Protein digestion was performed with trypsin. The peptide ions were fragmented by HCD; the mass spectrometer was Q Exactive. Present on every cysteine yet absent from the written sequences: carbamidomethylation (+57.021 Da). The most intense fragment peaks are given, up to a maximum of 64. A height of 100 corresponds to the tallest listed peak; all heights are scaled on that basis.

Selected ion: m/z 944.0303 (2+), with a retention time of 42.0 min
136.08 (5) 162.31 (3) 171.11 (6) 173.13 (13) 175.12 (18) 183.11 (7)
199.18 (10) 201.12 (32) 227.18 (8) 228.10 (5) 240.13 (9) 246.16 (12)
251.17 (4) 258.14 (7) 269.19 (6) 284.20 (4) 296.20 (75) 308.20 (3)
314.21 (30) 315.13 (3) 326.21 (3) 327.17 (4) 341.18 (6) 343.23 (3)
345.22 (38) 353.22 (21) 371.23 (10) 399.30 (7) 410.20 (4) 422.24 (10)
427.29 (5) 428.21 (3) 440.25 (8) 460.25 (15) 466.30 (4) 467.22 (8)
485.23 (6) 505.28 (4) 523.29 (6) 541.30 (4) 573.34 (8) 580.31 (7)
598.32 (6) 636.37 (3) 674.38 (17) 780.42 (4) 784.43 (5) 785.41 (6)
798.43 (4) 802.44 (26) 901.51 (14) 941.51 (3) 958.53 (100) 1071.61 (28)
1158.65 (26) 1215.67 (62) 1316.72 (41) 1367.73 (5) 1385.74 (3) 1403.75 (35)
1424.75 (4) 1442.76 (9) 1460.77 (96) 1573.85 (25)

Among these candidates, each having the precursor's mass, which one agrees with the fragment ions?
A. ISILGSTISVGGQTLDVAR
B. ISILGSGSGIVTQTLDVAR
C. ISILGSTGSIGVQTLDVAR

Answer: C (ISILGSTGSIGVQTLDVAR). Totals of matched b and y ions: 15 for A, 14 for B and 19 for C.

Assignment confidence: very high
Fragment annotation:
  958.53 y9
  1460.77 y15
  296.20 b3-H2O
  1215.67 y12
  1316.72 y13
  345.22 y3
  1403.75 y14
  201.12 b2
  314.21 b3
  1071.61 y10
  1158.65 y11
  802.44 y7
  1573.85 y16
  175.12 y1
  674.38 y6
  460.25 y4
  901.51 y8
  173.13 a2
  246.16 y2
  371.23 internal SILG
  199.18 internal IL-CO
  1442.76 y15-H2O
  240.13 internal LGS-H2O
  227.18 internal IL
  573.34 y5
  258.14 internal LGS
  399.30 a4
  183.11 b2-H2O
  171.11 internal LG
  785.41 y7-NH3
  427.29 b4
  784.43 y7-H2O
  284.20 internal ILG
  798.43 b9-H2O
  466.30 b5-H2O
  1385.74 y14-H2O
  941.51 y9-NH3